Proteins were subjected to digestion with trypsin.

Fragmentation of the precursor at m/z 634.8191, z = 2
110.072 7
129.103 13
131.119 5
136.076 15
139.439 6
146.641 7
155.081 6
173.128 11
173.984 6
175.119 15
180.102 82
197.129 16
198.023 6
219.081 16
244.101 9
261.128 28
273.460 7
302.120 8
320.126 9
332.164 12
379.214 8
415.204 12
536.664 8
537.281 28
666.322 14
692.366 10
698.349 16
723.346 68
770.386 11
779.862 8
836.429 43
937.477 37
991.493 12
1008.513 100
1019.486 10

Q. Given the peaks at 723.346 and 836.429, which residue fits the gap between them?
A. Measured gap 113.083 versus residue mass 113.084: a match to leucine or isoleucine (L/I).

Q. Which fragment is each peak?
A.
m/z 175.119: y1
m/z 379.214: y3
m/z 537.281: y5
m/z 666.322: y6
m/z 723.346: y7
m/z 836.429: y8
m/z 937.477: y9
m/z 1008.513: y10
m/z 261.128: b2
m/z 332.164: b3
m/z 991.493: y10-NH3
m/z 197.129: b2-CH4SO
m/z 415.204: b4-H2O
m/z 1019.486: b10-H2O
m/z 219.081: int(M(+15.99)A)
m/z 302.120: int(M(+15.99)AT-H2O)
m/z 320.126: int(M(+15.99)AT)

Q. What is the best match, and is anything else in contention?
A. IM(+15.99)ATLGEGTFGR
ID confidence: near certain, 99%

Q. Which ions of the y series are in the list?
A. y1, y3, y5, y6, y7, y8, y9 and y10.

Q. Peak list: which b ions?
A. b2 and b3.

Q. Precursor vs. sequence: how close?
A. Error +0.5 ppm vs. calculated m/z 634.8188.

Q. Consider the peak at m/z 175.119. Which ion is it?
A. The ion y1 accounts for m/z 175.119: the last residue (R), charge 1+.